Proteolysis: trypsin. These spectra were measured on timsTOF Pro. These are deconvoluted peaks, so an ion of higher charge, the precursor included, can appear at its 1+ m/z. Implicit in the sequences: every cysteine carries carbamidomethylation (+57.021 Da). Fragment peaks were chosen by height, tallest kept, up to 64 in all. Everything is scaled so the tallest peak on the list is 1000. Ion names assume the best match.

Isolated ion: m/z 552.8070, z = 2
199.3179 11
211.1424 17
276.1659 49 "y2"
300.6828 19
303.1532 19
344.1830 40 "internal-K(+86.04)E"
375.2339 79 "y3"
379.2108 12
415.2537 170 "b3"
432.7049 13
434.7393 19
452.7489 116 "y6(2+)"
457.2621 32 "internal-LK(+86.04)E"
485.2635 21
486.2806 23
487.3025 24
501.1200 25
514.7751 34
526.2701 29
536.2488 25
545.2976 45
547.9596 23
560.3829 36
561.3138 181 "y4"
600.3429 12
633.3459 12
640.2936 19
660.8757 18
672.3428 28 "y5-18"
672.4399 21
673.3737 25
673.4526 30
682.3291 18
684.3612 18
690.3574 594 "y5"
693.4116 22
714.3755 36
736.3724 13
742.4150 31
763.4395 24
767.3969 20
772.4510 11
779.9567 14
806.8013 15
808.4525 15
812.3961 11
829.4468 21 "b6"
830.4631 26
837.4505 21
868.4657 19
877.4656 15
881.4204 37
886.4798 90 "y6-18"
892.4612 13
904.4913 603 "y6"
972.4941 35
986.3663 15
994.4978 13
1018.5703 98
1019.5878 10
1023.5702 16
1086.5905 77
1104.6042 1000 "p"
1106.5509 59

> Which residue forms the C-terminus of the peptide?
R, that is, arginine.

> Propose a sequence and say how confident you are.
SLK(+86.04)EWVTR
Certainty: 90%
Other candidates: none

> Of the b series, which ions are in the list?
b3 and b6.

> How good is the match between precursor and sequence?
Calculated m/z: 552.8060; error: +1.8 ppm.

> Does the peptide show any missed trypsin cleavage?
Count: 0.

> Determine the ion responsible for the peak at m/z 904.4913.
The signal at m/z 904.4913 is annotated y6: the last 6 residues (KEWVTR), charge 1+.